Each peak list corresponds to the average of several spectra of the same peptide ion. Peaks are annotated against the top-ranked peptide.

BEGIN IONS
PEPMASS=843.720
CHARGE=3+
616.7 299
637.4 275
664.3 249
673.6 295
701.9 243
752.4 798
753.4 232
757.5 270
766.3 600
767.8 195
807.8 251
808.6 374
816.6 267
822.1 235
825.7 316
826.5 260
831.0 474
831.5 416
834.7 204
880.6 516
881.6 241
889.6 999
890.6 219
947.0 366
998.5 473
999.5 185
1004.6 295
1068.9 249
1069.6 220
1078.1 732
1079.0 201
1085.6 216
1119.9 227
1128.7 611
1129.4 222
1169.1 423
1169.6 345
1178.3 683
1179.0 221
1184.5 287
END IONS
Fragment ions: 637.4 = y(5), 752.4 = y(6), 998.5 = y(8), 1184.5 = y(10), 807.8 = y(14)^2+, 1085.6 = b(10), 616.7 = b(11)^2+, 673.6 = b(12)^2+, 701.9 = b(13)^2+, 766.3 = b(14)^2+, 889.6 = b(16)^2+, 947.0 = b(17)^2+, 1004.6 = b(18)^2+, 1078.1 = b(19)^2+, 1128.7 = b(20)^2+, 1178.3 = b(21)^2+, 757.5 = b(14)-H2O^2+, 880.6 = b(16)-H2O^2+, 1068.9 = y(18)^2+ or b(19)-H2O^2+, 753.4 = y(6) isotope, 999.5 = y(8) isotope
Best hit: HGTPM[Oxidation]EVM[Oxidation]GLM[Oxidation]LGEFVDDFTVR [very high, 99%]
Chemical formula: C109H169N27O36S3
Share of listed intensity explained: 63%
Protein match: 26S proteasome regulatory subunit rpn11 (rpn11, P41878)

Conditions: The sample was taken from Schizosaccharomyces pombe. Note that fragmentation was by CID. Fragment tolerance: 0.5 m/z.